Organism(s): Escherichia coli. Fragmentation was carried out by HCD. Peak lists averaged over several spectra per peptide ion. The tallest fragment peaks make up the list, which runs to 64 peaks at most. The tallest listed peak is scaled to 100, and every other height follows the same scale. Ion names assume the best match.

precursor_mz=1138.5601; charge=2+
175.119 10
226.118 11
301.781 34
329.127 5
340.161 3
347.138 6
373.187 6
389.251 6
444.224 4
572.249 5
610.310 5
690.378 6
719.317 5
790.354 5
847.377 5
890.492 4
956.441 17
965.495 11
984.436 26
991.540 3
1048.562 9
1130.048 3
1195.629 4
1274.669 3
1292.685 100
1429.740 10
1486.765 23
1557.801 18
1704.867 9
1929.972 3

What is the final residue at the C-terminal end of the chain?
R, arginine.

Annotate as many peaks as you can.
y(1) +R 175.12
y(3) +TL 389.25
y(6) +TAE 690.38
y(8) +TV 890.49
y(9) +T 991.54
y(10) +G 1048.56
y(11) +F 1195.63
y(12) +P 1292.69
y(13) +H 1429.74
y(14) +G 1486.77
y(15) +A 1557.80
y(16) +F 1704.87
y(18) +PQ 1929.97
y(18)^2+ 965.50
b(3) +MTN 347.14
b(5) +PQ 572.25
b(6) +F 719.32
b(7) +A 790.35
b(8) +G 847.38
b(9) +H 984.44
y(12)-H2O 1274.67
b(3)-H2O 329.13
a(9) 956.44
precursor-NH3^2+ 1130.05
int PQ 226.12
int NPQ 340.16
int PQF 373.19
int PQFA 444.22

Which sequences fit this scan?
MTNPQFAGHPFGTTVTAETLR - 99%

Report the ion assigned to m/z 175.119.
That's y(1) at m/z 175.119, in other words the last residue (R), charge 1+.

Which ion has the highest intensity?
Peak m/z 1292.685 -> y(12): the last 12 residues (PFGTTVTAETLR), charge 1+.

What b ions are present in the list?
b3, b5, b6, b7, b8 and b9.

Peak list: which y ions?
y1, y3, y6, y8, y9, y10, y11, y12, y13, y14, y15, y16 and y18.